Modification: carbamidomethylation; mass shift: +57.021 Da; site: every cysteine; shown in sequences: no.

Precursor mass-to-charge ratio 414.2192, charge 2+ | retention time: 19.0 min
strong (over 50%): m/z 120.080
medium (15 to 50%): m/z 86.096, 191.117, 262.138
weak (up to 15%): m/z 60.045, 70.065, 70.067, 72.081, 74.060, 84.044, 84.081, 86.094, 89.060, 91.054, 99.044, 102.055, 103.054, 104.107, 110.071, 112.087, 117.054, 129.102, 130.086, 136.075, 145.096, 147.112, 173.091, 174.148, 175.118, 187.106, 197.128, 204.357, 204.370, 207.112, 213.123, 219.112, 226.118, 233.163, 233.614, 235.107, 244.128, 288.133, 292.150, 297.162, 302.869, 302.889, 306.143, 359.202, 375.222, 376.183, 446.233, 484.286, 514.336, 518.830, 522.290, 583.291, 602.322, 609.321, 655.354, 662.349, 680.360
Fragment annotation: no assignments
Rank 1: unassigned

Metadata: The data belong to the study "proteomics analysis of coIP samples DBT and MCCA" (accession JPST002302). The sample under study is from Mus musculus. Sample details: genotype: wild type; treatment: anti-DBT antibody pull-down. Cleaved with trypsin. These are HCD spectra acquired on Q Exactive.